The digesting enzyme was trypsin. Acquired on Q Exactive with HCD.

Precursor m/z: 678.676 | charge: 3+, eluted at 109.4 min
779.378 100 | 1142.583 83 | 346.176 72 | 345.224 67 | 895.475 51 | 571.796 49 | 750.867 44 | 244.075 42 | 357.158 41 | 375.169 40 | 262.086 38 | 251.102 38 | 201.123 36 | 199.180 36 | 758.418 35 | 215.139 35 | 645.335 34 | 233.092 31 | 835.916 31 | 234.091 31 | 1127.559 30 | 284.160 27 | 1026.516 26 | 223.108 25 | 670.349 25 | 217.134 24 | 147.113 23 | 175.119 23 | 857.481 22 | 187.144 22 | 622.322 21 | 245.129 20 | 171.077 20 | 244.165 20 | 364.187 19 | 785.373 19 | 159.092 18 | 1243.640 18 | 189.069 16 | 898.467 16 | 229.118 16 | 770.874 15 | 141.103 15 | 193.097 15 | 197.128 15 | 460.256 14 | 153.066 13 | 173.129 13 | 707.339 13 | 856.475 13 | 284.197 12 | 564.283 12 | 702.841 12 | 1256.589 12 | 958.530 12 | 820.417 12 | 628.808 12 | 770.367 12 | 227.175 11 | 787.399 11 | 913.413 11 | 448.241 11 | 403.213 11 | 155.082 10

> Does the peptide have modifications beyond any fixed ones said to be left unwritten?
No, none to report.

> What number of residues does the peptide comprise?
The peptide is 18 residues long.

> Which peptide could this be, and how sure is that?
YSLIGPFETMHLNADGIR, very high

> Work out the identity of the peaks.
m/z 175.119: y1
m/z 345.224: y3
m/z 460.256: y4
m/z 645.335: y6
m/z 758.418: y7
m/z 895.475: y8
m/z 448.241: y8²⁺
m/z 1026.516: y9
m/z 1127.559: y10
m/z 564.283: y10²⁺
m/z 628.808: y11²⁺
m/z 750.867: y13²⁺
m/z 779.378: y14²⁺
m/z 835.916: y15²⁺
m/z 251.102: b2
m/z 364.187: b3
m/z 770.367: y14-H2O²⁺
m/z 233.092: b2-H2O
m/z 346.176: b3-H2O
m/z 223.108: a2
m/z 155.082: int GP
m/z 173.129: int SL-CO
m/z 199.180: int LI-CO
m/z 201.123: int SL
m/z 217.134: int PF-CO
m/z 227.175: int LI
m/z 245.129: int PF
m/z 284.197: int LIG
m/z 770.874: y14-H2O²⁺ isotope
Another precursor seems to contribute: C[+57.0215]TLISTITPFIDHESGIK/3 at m/z 678.02, with y1 147.113, b2 262.086, b3 375.169, y6 670.349, y8 898.467, y10 1142.583, y11 1243.640